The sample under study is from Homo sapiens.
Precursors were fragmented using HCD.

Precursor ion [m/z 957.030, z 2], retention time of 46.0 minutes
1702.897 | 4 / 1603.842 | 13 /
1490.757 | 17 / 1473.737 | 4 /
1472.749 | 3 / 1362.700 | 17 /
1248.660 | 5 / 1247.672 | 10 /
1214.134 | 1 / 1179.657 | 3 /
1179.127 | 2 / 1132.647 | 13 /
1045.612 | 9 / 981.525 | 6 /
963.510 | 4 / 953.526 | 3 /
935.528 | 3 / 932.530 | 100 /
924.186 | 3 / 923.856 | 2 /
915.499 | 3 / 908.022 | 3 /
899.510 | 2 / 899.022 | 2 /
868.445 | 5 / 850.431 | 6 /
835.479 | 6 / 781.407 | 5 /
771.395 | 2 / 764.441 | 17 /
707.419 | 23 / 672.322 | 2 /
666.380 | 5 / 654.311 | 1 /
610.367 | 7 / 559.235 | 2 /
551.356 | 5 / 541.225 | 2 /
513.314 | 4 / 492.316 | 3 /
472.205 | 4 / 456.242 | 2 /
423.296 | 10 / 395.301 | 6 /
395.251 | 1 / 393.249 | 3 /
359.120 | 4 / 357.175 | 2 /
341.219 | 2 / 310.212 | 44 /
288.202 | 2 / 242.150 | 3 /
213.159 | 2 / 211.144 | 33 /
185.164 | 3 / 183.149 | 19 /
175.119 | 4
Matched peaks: y1 175.119, y2 288.202, y4 513.314, y5 610.367, y6 707.419, y7 764.441, y8 835.479, y9 932.530, y10 1045.612, y11 1132.647, y12 1247.672, y13 1362.700, y14 1490.757, y15 1603.842, y16 1702.897, b2 211.144, b3 310.212, b4 423.296, b5 551.356, b6 666.380, b7 781.407, b8 868.445, b9 981.525, y9-NH3 915.499, y14-H2O 1472.749, y14-NH3 1473.737, b8-H2O 850.431, b9-H2O 963.510, a2 183.149, a4 395.301, a9 953.526, int IV-CO 185.164, int IV 213.159, int IQ 242.150, int VIQ 341.219, int IQD 357.175, int QDD 359.120, int VIQD 456.242, int IQDD 472.205
Top candidate: PIVIQDDSLPAGPPPQIR (99%)
Modifications: none
Chemical formula: C86H141N23O26
Calculated mass: 1912.0418 Da
Intensity explained: 91%
Cleavages seen: 15 of 17
From protein: SUZ RNA-binding domain-containing (SZRD1, Q7Z422)
Position in protein: 44-61